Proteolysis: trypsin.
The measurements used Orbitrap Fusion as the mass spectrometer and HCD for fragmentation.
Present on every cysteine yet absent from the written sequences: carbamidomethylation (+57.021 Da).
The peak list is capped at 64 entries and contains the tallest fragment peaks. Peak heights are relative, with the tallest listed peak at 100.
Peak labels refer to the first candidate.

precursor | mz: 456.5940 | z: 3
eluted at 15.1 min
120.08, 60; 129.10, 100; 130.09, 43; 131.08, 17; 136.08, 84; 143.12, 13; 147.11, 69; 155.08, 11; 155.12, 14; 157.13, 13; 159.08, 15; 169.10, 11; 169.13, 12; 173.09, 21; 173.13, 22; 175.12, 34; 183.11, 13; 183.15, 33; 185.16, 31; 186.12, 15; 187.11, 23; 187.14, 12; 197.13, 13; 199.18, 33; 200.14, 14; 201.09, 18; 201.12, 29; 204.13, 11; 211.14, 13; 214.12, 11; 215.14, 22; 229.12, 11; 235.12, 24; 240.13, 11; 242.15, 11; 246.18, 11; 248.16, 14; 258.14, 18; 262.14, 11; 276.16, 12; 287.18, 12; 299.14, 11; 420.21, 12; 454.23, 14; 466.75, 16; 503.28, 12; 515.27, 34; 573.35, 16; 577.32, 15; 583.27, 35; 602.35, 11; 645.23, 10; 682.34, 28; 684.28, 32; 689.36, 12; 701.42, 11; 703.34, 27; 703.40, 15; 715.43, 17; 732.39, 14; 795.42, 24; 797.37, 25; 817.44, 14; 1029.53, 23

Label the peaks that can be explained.
147.11,y1 +K
276.16,y2 +E
420.21,y4 +GS
583.27,y5 +Y
682.34,y6 +V
795.42,y7 +L
466.75,y8(2+) +H
1029.53,y9 +P
515.27,y9(2+)
573.35,b5
287.18,b5(2+)
129.10,y1-18
130.09,y1-17
258.14,y2-18
173.09,y3-18(2+)
136.08,Y immonium

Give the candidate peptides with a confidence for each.
KPLPHLVYGSEK
Estimated confidence: 99%
Alternatives: -

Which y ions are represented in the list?
y1, y2, y4, y5, y6, y7, y8 and y9.